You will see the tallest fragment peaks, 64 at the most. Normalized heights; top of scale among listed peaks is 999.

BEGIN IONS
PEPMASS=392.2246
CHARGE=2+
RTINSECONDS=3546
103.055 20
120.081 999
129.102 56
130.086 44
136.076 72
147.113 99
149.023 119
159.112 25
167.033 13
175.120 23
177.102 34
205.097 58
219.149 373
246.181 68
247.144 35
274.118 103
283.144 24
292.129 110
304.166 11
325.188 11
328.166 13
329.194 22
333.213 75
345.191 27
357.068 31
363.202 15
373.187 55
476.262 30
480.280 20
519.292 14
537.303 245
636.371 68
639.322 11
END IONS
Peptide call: FVGFSVK (very high)
Formula: C39H58N8O9 | Calculated monoisotopic mass: 782.4327 Da | Cleavages seen: 6 of 6 | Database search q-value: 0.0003 | Protein's organism: Chlamydomonas reinhardtii
Peak annotations:
mz,ion
120.081,F immonium
129.102,y1-H2O
130.086,y1-NH3
147.113,y1
177.102,GF-CO internal
205.097,GF internal
219.149,a2
246.181,y2
247.144,b2
274.118,GFS-H2O internal
292.129,GFS internal
304.166,b3
333.213,y3
480.280,y4
519.292,y5-H2O
537.303,y5
636.371,y6

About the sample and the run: The sample derives from Chlamydomonas reinhardtii. Recorded for this sample: strain: 21gr (CC-1690, mt+); genotype: wild type; material: cilia. The protease used was trypsin. The peptide ions were fragmented by HCD; the mass spectrometer was Q Exactive HF.